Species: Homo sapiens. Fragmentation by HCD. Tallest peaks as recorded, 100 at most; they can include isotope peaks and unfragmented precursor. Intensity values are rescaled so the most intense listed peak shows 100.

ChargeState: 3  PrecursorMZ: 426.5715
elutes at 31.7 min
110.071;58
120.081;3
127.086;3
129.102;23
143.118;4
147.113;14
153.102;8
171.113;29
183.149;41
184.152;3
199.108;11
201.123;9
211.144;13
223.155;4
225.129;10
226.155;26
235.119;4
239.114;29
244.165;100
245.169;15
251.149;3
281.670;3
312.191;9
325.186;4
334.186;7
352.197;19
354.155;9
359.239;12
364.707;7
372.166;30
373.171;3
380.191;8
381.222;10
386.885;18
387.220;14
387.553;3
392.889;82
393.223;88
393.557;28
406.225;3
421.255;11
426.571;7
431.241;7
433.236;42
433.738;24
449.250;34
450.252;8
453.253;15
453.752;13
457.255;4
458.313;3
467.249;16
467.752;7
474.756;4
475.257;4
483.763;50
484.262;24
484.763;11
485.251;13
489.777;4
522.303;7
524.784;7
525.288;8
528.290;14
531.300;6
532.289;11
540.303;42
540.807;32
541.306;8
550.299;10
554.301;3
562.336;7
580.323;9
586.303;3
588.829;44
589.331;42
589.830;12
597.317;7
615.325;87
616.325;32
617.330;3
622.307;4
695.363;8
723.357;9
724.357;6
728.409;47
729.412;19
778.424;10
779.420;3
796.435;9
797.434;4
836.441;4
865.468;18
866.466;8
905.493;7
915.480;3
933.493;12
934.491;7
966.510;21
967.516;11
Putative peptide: TPITHISFHPK
Confidence in the match: 99%
Also possible: none close
Elemental formula: C60H92N16O15; Bonds covered: 10 of 10; From protein: U3 small nucleolar RNA-associated protein 4 homolog (UTP4, Q969X6); Order taken from the database: none
Peak assignments: 110.071 Imm-H | 120.081 Imm-F | 129.102 y1-H2O+ | 147.113 y1+ | 171.113 a2+ | 183.149 internal PI-CO | 184.152 internal PI-CO M+1 | 199.108 b2+ | 201.123 internal IS | 211.144 internal PI | 223.155 internal HI-CO | 226.155 y2-H2O+ | 235.119 internal HP | 239.114 internal TH | 244.165 y2+ | 245.169 y2+ M+1 | 251.149 internal HI | 312.191 b3+ | 334.186 internal ITH-H2O | 352.197 internal ITH | 354.155 internal SFH-H2O | 364.707 y6++ | 372.166 internal SFH | 373.171 internal SFH M+1 | 381.222 y3+ | 392.889 y10+++ | 393.223 y10+++ M+1 | 393.557 y10+++ M+2 | 426.571 parent+++ | 433.236 y7++ | 433.738 y7++ M+1 | 449.250 b8++ | 474.756 y8-H2O++ | 475.257 y8-H2O++ M+1 | 483.763 y8++ | 484.262 y8++ M+1 | 484.763 y8++ M+2 | 485.251 internal HISF | 522.303 a5+ | 528.290 y4+ | 531.300 y9-H2O++ | 532.289 b5-H2O+ | 540.303 y9++ | 540.807 y9++ M+1 | 541.306 y9++ M+2 | 550.299 b5+ | 562.336 internal PITHI | 580.323 y10-NH3++ | 588.829 y10++ | 589.331 y10++ M+1 | 589.830 y10++ M+2 | 597.317 y5-H2O+ | 615.325 y5+ | 616.325 y5+ M+1 | 617.330 y5+ M+2 | 728.409 y6+ | 729.412 y6+ M+1 | 865.468 y7+ | 866.466 y7+ M+1 | 966.510 y8+ | 967.516 y8+ M+1